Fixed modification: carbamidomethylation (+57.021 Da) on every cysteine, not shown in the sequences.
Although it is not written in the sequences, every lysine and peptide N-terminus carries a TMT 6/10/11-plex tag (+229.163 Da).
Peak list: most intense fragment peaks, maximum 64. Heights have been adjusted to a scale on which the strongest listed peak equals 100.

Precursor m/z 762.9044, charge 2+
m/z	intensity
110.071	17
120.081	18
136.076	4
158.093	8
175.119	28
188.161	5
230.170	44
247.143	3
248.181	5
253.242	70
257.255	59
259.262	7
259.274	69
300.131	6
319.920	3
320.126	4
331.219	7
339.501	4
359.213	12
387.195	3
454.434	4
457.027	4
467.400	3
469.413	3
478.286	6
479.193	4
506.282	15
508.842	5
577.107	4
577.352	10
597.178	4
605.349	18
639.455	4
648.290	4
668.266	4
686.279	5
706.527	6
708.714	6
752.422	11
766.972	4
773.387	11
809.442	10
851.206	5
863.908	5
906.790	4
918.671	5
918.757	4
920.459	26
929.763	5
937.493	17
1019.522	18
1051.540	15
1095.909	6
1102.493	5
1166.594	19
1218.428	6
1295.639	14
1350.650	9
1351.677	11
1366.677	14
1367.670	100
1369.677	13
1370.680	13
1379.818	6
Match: EFVFGQNLADR - firm, 99%
Monoisotopic mass: 1523.7935 Da
Mass error: +0.5 ppm
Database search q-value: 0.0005
Organism: Mytilus galloprovincialis
Measured neutral mass: 1523.794 Da
Matched peaks:
110.071	17	?
120.081	18	imm. F
136.076	4	?
158.093	8	y1-NH3
175.119	28	y1
188.161	5	?
230.170	44	cleaved tag
247.143	3	?
248.181	5	?
253.242	70	?
257.255	59	?
259.262	7	?
259.274	69	?
300.131	6	internal GQN
319.920	3	?
320.126	4	?
331.219	7	a1
339.501	4	?
359.213	12	b1
387.195	3	y7++
454.434	4	?
457.027	4	?
467.400	3	?
469.413	3	?
478.286	6	a2
479.193	4	?
506.282	15	b2
508.842	5	?
577.107	4	?
577.352	10	a3
597.178	4	?
605.349	18	b3
639.455	4	?
648.290	4	?
668.266	4	?
686.279	5	?
706.527	6	?
708.714	6	?
752.422	11	b4
766.972	4	?
773.387	11	y7
809.442	10	b5
851.206	5	?
863.908	5	?
906.790	4	?
918.671	5	?
918.757	4	?
920.459	26	y8
929.763	5	?
937.493	17	b6
1019.522	18	y9
1051.540	15	b7
1095.909	6	?
1102.493	5	?
1166.594	19	y10
1218.428	6	?
1295.639	14	?
1350.650	9	?
1351.677	11	?
1366.677	14	?
1367.670	100	?
1369.677	13	?
1370.680	13	?
1379.818	6	?

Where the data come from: The sample was taken from Mytilus galloprovincialis. The sample: run type: fraction series; material: gills; mixed conditions: control, solvent control (acetone) and TDCPP 10 µg/L at 7 and 28 days; extract: high pH reversed-phase peptide fraction; fraction: fraction 5. Digest: trypsin. The mass spectrometer was LTQ Orbitrap Elite.